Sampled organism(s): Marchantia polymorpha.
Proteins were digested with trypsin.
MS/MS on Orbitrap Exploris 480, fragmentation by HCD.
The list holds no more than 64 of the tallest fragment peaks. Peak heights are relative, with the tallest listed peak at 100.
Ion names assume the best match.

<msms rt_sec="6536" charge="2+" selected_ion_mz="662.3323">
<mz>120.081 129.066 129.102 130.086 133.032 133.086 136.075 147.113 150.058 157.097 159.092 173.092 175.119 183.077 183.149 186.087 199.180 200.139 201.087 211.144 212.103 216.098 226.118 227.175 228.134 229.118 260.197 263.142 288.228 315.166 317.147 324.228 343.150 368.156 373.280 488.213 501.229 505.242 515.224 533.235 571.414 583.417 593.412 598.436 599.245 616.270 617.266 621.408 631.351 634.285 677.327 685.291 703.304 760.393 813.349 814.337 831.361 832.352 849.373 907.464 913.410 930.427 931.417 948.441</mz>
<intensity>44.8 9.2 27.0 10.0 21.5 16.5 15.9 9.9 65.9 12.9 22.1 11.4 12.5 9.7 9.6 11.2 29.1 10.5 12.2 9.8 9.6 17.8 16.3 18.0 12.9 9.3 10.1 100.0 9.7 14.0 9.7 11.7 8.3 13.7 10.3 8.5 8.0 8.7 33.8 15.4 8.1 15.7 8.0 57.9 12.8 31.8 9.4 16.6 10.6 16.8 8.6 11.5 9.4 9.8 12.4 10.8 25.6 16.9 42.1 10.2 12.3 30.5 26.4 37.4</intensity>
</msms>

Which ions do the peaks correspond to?
immonium F: 120.081
y1+: 150.058
a2+: 173.092
b2-H2O+: 183.077
int(AN): 186.087
int(II-CO): 199.180
int(QV-CO): 200.139
b2+: 201.087
int(SQ): 216.098
int(II): 227.175
int(QV): 228.134
y2+: 263.142
int(SQV): 315.166
int(TSQ): 317.147
b4-H2O+: 368.156
a5+: 505.242
b5-H2O+: 515.224
b5+: 533.235
b6-H2O+: 616.270
b6+: 634.285
b7-H2O+: 703.304
b8-H2O+: 831.361
b8-NH3+: 832.352
b8+: 849.373
b9-H2O+: 930.427
b9-NH3+: 931.417
b9+: 948.441

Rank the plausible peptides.
EAANFTSQVIIM - 0.99

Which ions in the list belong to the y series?
y1 and y2.

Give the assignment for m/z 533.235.
You are looking at b5+ at m/z 533.235, which corresponds to the first 5 residues (EAANF), charge 1+.

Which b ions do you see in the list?
b2, b5, b6, b8 and b9.